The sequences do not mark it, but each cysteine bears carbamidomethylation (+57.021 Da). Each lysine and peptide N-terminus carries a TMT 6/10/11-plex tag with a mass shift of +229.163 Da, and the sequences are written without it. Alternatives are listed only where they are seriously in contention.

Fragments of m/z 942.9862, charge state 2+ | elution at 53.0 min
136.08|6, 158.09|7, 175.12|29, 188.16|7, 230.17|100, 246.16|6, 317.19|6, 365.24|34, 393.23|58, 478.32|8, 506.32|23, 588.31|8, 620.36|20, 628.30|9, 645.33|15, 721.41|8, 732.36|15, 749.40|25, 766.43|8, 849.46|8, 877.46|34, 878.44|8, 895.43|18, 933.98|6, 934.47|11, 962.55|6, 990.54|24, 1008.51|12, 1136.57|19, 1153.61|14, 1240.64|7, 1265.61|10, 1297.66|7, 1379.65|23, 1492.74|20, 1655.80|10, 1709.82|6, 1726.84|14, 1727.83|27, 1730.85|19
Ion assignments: 175.12 [y1+], 246.16 [y2+], 317.19 [y3+], 588.31 [y6+], 645.33 [y7+], 732.36 [y8+], 895.43 [y9+], 1008.51 [y10+], 1136.57 [y11+], 1265.61 [y12+], 1379.65 [y13+], 1492.74 [y14+], 393.23 [b1+], 506.32 [b2+], 620.36 [b3+], 749.40 [b4+], 877.46 [b5+], 990.54 [b6+], 1153.61 [b7+], 1240.64 [b8+], 1297.66 [b9+], 158.09 [y1-NH3+], 628.30 [y7-NH3+], 365.24 [a1+], 478.32 [a2+], 721.41 [a4+], 849.46 [a5+], 962.55 [a6+], 933.98 [parent-H2O++], 934.47 [parent-NH3++], 136.08 [Y immonium], 230.17 [whole tag]
Peptide call: YLNEQLYSGPSSAAR
Confidence: secure
Monoisotopic mass: 1883.9580 Da
Intensity explained: 86%
Cleavages seen: 12 of 14
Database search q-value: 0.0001
Precursor neutral mass: 1883.958 Da
Order not fixed by the main ion series: P10-S12

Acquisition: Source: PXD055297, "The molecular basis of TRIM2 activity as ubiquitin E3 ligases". Species listed for the study: Homo sapiens and Mus musculus. The sample: method: TMT isobaric labelling, high pH reversed-phase fractionation, nanoLC-MS/MS DDA; fraction: fraction 11. Proteolytic enzyme: trypsin. The method of fragmentation was HCD.